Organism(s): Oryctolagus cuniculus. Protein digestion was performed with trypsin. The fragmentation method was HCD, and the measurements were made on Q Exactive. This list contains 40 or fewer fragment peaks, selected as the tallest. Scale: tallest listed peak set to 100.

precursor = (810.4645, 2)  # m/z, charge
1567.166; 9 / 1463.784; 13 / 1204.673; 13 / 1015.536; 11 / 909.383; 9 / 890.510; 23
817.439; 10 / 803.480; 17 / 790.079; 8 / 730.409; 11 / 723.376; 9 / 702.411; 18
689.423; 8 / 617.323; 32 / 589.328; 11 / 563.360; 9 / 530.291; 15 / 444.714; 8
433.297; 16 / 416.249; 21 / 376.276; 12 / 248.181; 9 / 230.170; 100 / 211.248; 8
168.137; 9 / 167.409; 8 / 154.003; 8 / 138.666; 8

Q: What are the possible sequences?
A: (+229.16)-WNSISPTTAGK(+229.16)
Confidence in the match: 99%
Next best: n/a

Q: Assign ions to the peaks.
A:
376.276: y(1)
433.297: y(2)
803.480: y(6)
890.510: y(7)
1204.673: y(10)
416.249: b(1)
530.291: b(2)
617.323: b(3)
730.409: b(4)
817.439: b(5)
1015.536: b(7)
589.328: a(3)
702.411: a(4)
230.170: intact tag

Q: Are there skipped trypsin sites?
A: Missed cleavages: none.